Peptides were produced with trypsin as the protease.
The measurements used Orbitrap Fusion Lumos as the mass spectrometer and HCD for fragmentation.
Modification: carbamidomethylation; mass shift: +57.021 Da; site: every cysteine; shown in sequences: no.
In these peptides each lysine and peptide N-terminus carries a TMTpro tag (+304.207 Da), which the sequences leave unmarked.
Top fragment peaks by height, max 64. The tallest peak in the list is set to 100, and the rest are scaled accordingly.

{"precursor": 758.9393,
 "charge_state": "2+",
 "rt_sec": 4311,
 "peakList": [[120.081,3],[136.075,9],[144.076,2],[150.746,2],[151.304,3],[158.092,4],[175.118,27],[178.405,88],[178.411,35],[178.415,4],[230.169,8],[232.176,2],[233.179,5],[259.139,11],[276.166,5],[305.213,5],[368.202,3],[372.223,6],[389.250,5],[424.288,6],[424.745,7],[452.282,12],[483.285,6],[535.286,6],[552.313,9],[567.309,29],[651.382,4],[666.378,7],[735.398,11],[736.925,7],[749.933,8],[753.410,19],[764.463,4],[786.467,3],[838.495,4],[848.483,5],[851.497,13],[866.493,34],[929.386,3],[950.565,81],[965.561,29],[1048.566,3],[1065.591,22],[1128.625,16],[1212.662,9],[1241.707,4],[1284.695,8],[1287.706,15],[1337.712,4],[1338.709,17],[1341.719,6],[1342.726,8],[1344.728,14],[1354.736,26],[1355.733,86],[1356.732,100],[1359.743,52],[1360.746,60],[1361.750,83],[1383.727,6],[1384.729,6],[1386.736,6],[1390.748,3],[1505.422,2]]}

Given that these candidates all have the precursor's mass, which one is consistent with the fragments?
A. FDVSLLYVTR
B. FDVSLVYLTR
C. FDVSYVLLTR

B; FDVSLVYLTR.

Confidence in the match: almost certain, 99%
Explained peaks: 120.081 imm(F), 136.075 imm(Y), 158.092 y1-NH3, 175.118 y1, 259.139 y2-NH3, 276.166 y2, 305.213 cleaved tag, 372.223 y3-NH3, 389.250 y3, 424.288 a1, 452.282 b1, 535.286 y4-NH3, 552.313 y4, 567.309 b2, 651.382 y5, 666.378 b3, 735.398 b4-H2O, 749.933 precursor-H2O++, 753.410 b4, 764.463 y6, 838.495 a5, 848.483 b5-H2O, 851.497 y7, 866.493 b5, 950.565 y8, 965.561 b6, 1048.566 y9-NH3, 1065.591 y9, 1128.625 b7, 1241.707 b8